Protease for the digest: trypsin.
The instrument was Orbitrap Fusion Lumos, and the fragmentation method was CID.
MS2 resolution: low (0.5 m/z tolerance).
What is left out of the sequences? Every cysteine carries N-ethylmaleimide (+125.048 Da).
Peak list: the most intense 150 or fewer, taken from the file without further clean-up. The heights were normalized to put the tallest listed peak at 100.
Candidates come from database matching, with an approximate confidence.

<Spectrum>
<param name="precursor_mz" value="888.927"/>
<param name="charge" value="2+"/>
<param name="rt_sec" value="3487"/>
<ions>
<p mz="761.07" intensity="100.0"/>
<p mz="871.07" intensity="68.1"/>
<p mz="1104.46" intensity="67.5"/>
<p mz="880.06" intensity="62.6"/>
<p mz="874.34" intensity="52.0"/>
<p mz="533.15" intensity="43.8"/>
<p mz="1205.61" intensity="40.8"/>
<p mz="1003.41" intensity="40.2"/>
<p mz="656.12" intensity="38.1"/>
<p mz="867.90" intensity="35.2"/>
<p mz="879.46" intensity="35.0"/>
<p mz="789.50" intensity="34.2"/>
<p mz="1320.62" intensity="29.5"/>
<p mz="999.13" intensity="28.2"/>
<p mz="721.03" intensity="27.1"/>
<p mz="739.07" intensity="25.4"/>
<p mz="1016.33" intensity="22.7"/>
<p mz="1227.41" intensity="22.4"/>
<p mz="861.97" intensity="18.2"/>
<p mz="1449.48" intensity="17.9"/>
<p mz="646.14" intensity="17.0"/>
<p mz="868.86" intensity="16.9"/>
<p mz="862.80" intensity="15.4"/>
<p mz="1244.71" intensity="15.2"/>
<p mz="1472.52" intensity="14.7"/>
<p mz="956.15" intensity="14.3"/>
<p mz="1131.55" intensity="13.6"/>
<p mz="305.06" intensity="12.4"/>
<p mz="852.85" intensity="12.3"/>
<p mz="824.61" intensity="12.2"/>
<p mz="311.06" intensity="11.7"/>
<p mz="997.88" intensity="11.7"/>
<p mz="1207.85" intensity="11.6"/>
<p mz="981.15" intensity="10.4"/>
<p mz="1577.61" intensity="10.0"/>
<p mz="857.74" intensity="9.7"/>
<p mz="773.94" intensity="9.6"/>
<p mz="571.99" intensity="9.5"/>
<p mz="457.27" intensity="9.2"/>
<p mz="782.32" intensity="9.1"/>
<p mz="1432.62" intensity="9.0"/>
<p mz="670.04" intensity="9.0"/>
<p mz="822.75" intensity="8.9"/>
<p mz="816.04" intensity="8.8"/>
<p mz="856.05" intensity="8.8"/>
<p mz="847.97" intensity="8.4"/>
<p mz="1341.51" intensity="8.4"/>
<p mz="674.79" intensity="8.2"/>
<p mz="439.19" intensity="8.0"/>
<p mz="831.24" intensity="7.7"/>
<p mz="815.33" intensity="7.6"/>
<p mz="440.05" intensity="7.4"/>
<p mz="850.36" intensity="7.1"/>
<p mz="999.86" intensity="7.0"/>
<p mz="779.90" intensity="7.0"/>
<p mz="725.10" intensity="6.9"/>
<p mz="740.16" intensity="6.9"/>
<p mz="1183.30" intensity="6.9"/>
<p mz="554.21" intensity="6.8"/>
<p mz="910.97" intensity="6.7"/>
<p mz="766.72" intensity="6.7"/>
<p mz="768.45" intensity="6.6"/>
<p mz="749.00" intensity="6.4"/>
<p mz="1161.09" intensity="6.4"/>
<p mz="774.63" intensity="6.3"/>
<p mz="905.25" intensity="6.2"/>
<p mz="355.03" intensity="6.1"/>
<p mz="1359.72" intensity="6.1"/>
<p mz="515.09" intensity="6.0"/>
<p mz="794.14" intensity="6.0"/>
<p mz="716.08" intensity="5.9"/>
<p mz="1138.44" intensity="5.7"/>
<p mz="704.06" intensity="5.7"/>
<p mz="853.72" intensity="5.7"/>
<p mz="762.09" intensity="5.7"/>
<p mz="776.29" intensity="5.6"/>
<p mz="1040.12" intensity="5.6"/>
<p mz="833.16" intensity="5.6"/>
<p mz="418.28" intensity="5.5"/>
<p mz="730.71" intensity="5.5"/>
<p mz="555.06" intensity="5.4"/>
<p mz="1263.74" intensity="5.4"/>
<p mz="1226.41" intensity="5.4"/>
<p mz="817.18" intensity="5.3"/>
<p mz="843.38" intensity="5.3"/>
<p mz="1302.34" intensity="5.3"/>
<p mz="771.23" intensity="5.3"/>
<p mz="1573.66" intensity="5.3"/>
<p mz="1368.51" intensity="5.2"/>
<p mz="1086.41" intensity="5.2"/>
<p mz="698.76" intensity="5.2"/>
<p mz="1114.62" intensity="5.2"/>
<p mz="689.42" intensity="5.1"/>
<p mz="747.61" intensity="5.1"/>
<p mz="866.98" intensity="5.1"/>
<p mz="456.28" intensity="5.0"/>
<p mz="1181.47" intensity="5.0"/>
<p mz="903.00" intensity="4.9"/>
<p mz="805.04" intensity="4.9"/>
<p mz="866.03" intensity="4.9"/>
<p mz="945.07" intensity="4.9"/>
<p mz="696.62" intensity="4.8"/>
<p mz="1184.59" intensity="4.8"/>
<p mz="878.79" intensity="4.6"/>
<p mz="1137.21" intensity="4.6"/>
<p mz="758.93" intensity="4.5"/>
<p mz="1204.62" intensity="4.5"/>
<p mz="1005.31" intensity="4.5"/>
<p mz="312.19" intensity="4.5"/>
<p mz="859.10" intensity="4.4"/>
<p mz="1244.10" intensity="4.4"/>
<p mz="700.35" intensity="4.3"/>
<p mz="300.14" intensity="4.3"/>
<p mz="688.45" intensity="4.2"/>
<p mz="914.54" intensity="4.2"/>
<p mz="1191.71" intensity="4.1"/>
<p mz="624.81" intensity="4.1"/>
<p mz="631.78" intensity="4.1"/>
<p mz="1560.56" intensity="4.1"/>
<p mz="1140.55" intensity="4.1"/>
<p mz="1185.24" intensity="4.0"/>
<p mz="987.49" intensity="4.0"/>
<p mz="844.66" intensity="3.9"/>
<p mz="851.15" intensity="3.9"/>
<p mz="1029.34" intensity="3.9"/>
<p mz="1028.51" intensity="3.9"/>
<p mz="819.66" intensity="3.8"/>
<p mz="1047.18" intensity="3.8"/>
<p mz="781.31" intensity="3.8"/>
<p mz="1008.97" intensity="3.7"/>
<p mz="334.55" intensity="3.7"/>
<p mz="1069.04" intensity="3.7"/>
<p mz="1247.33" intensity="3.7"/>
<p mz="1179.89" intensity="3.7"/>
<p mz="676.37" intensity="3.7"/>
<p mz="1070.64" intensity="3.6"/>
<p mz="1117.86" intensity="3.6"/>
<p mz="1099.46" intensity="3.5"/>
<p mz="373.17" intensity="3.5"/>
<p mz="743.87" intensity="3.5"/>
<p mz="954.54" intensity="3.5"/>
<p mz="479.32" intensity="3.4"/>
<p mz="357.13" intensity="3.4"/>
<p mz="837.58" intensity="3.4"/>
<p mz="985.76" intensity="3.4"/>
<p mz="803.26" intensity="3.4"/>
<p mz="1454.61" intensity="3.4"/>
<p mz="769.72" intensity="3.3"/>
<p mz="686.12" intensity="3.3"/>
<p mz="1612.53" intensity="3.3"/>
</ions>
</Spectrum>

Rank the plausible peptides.
QAQEDTTEIDIDITGK (almost certain)

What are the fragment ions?
305.06 (y3) | 418.28 (y4) | 533.15 (y5) | 646.14 (y6) | 761.07 (y7) | 874.34 (y8) | 1003.41 (y9) | 1104.46 (y10) | 1205.61 (y11) | 1320.62 (y12) | 1449.48 (y13) | 1577.61 (y14) | 789.50 (y14 2+) | 457.27 (b4) | 571.99 (b5) | 1016.33 (b9) | 1131.55 (b10) | 1472.52 (b13) | 1573.66 (b14) | 1086.41 (y10-H2O) | 1432.62 (y13-NH3) | 1560.56 (y14-NH3) | 311.06 (b3-NH3) | 439.19 (b4-H2O) | 554.21 (b5-H2O) | 656.12 (b6-NH3) | 1226.41 (b11-H2O) | 1227.41 (b11-NH3) | 1341.51 (b12-H2O) | 1454.61 (b13-H2O) | 1612.53 (b15-H2O) | 300.14 (a3) | 880.06 (p-H2O 2+) | 762.09 (y7 isotope)